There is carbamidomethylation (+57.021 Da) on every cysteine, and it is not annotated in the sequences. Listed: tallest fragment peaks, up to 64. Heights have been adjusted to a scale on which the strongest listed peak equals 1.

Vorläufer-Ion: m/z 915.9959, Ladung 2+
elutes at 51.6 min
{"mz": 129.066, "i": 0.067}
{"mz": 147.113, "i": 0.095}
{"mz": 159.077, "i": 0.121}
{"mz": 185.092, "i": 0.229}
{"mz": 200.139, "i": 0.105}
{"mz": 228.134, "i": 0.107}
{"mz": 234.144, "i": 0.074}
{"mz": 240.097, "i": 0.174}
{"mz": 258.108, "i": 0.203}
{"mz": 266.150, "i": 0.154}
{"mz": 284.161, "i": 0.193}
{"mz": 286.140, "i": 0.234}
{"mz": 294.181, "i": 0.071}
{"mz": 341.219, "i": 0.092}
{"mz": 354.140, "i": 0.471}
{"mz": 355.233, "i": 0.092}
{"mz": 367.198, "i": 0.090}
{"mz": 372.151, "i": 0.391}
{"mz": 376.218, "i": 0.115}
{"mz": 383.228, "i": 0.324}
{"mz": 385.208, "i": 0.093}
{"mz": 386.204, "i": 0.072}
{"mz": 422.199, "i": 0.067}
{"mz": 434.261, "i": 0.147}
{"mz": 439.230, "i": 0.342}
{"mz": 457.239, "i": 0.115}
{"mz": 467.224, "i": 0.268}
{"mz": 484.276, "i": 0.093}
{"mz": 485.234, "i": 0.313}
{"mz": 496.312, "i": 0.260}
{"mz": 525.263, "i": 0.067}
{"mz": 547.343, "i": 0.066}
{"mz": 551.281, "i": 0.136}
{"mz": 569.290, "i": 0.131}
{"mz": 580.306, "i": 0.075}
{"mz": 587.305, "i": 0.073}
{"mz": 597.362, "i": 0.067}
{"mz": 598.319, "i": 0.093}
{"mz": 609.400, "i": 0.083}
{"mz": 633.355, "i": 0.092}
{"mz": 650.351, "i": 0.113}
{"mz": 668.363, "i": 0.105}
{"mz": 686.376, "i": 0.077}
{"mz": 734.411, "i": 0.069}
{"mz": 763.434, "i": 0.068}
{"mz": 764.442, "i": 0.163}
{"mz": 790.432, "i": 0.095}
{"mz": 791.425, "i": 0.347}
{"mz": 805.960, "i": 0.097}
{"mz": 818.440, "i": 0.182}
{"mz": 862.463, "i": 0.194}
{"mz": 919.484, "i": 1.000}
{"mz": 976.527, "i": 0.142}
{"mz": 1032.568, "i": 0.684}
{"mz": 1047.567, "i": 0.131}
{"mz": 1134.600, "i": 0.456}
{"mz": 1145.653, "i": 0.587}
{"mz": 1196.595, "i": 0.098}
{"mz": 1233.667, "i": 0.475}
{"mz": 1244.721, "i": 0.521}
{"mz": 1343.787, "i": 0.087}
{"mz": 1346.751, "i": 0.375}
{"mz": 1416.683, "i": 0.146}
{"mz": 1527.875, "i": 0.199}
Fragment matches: y12 (1233.667), b3-H2O (354.140), y11 (1134.600), b3 (372.151), y13 (1346.751), b4 (485.234), b4-H2O (467.224), b2 (258.108), b2-H2O (240.097), y4 (434.261), y9 (976.527), y10 (1047.567), a4 (457.239), y1 (147.113), y7 (790.432), b5 (598.319), int NII (341.219), b5-H2O (580.306), y2 (234.144), y5 (547.343)
Suggested sequence: EQNIIVSASVNEITVSK (confidence 99%)
Molecular formula: C78H135N21O29
Calculated mass: 1829.9735 Da
Mass error: +2.1 ppm
Backbone bonds with an ion: 12 of 16
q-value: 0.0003
Taxon: Psylliodes chrysocephalus
Neutral mass: 1829.977 Da
Stretches of unproven order: E1-Q2, S9-V10, N11-E12, T14-V15

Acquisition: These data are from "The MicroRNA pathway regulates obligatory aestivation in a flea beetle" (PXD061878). Organism(s): Psylliodes chrysocephalus. Sample details: material: whole body, adult females (pool of 4). The peptides come from proteins digested with trypsin. How were the spectra acquired? On Q Exactive, using HCD.